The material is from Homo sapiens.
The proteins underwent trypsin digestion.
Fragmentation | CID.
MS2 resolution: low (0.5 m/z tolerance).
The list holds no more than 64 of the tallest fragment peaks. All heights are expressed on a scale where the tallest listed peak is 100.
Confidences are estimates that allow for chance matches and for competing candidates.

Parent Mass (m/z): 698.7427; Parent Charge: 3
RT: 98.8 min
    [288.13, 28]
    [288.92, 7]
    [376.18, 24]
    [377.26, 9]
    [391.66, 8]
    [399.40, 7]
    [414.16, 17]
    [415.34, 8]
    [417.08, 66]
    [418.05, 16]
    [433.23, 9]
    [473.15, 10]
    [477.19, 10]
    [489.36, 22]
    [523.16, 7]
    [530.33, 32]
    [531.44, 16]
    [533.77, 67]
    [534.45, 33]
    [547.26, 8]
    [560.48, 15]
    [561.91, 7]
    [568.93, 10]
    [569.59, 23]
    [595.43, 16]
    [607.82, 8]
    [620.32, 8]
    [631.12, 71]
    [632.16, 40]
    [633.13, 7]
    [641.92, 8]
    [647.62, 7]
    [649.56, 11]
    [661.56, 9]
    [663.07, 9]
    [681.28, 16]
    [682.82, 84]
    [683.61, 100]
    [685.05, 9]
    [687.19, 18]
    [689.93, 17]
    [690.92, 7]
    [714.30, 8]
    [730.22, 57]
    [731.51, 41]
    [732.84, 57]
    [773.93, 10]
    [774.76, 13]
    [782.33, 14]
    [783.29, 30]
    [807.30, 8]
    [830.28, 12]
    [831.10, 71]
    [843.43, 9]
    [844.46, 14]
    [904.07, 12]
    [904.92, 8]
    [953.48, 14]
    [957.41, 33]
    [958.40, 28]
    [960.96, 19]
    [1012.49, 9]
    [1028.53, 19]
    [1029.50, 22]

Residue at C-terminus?
It is arginine (R).

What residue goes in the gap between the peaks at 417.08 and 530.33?
Measured gap 113.25 versus residue mass 113.08: a match to leucine or isoleucine (L/I).

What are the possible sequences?
[+229.1629]-ALPGDVGNLANLVTLELR
Estimated probability: 0.99
Other candidates: none

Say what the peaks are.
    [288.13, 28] [y2]
    [288.92, 7] [unassigned]
    [376.18, 24] [unassigned]
    [377.26, 9] [unassigned]
    [391.66, 8] [b6(2+)]
    [399.40, 7] [unassigned]
    [414.16, 17] [b2]
    [415.34, 8] [unassigned]
    [417.08, 66] [y3]
    [418.05, 16] [y3 13C]
    [433.23, 9] [unassigned]
    [473.15, 10] [unassigned]
    [477.19, 10] [unassigned]
    [489.36, 22] [unassigned]
    [523.16, 7] [unassigned]
    [530.33, 32] [y4]
    [531.44, 16] [unassigned]
    [533.77, 67] [b9(2+)]
    [534.45, 33] [unassigned]
    [547.26, 8] [unassigned]
    [560.48, 15] [unassigned]
    [561.91, 7] [unassigned]
    [568.93, 10] [unassigned]
    [569.59, 23] [b10(2+)]
    [595.43, 16] [unassigned]
    [607.82, 8] [unassigned]
    [620.32, 8] [unassigned]
    [631.12, 71] [y5]
    [632.16, 40] [unassigned]
    [633.13, 7] [unassigned]
    [641.92, 8] [unassigned]
    [647.62, 7] [unassigned]
    [649.56, 11] [unassigned]
    [661.56, 9] [unassigned]
    [663.07, 9] [unassigned]
    [681.28, 16] [unassigned]
    [682.82, 84] [b12(2+)]
    [683.61, 100] [unassigned]
    [685.05, 9] [unassigned]
    [687.19, 18] [unassigned]
    [689.93, 17] [unassigned]
    [690.92, 7] [unassigned]
    [714.30, 8] [unassigned]
    [730.22, 57] [y6]
    [731.51, 41] [unassigned]
    [732.84, 57] [b13(2+)]
    [773.93, 10] [b14-H2O(2+)]
    [774.76, 13] [unassigned]
    [782.33, 14] [b6]
    [783.29, 30] [b14(2+) or y15-H2O(2+)]
    [807.30, 8] [unassigned]
    [830.28, 12] [unassigned]
    [831.10, 71] [unassigned]
    [843.43, 9] [y7]
    [844.46, 14] [unassigned]
    [904.07, 12] [b16(2+)]
    [904.92, 8] [unassigned]
    [953.48, 14] [b8]
    [957.41, 33] [y8]
    [958.40, 28] [unassigned]
    [960.96, 19] [unassigned]
    [1012.49, 9] [unassigned]
    [1028.53, 19] [y9]
    [1029.50, 22] [unassigned]